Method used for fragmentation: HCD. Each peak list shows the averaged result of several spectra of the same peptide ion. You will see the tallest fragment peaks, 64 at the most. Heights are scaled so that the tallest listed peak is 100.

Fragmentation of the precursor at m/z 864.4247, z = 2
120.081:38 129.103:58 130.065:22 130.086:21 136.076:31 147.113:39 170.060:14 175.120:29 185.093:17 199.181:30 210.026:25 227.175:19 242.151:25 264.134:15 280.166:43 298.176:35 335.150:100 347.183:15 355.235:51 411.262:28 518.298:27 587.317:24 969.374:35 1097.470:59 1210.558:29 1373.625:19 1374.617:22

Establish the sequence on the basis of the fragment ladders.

A precursor at m/z 864.4247 with charge 2+ means a neutral mass of 1726.835 Da.

From a start of water plus a proton (19.018), the y ions read from the C-terminal end:
y1 175.120: +156.102 = R
y? 335.150: +160.030 = a gap that could be C + G
y? 969.374: +634.224 = residues not identified by this step
y? 1097.470: +128.096 = K
y? 1210.558: +113.088 = L/I
y? 1373.625: +163.067 = Y
Remainder from the last y ion to MH+: 354.22 = residues not identified by this step

b-ion series, N-terminus onward, starting at 1.007 (a proton):
b2 227.175: +226.168 = a mass that would fit L/I + L/I
b3 355.235: +128.060 = Q
b4 518.298: +163.063 = Y

Sequence with mass gaps: <gap 226.168>QYLK<gap 634.224><gap 160.030>R. Any L could be I.

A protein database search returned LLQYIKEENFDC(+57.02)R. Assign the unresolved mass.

226.168 = LL (calculated 226.168)
634.224 = EENFD (calculated 634.223)
160.030 = C(+57.02) (calculated 160.031)
Total: 1726.835 Da calculated, 1726.835 Da from the precursor.

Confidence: 0.99
Peak annotations:
y1 175.120
y2 335.150
y7 969.374
y8 1097.470
y9 1210.558
y10 1373.625
b2 227.175
b3 355.235
b4 518.298
a2 199.181
LQ internal 242.151
Imm-F 120.081
Imm-Y 136.076
y10 13C 1374.617